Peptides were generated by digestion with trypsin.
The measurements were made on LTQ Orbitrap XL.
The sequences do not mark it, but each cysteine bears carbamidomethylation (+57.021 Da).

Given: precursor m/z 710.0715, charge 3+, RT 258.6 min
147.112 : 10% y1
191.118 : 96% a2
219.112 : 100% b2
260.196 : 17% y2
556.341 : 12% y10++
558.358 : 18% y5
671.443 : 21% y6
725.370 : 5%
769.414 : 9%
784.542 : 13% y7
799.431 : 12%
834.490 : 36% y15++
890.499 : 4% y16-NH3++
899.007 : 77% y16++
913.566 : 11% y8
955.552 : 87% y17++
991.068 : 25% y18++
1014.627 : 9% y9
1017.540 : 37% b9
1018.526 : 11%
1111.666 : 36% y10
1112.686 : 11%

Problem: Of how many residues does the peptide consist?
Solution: Residue count: 19.

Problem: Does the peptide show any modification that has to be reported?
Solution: No reportable modification.

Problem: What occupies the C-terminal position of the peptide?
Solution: Lysine, symbol K.

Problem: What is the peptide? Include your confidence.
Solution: FAIEADRLTPTELLNALLK
P(correct): 99%

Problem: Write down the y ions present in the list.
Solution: y1, y2, y5, y6, y7, y8, y9, y10, y15, y16, y17 and y18.

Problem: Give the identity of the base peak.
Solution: Ion b2 is the peak at m/z 219.112: the first 2 residues (FA), charge 1+.

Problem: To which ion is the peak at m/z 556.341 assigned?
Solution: The peak at m/z 556.341 is the ion y10++, which here means the last 10 residues (PTELLNALLK), charge 2+.

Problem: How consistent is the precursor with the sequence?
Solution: The calculated m/z is 710.0719, so the error is -0.6 ppm.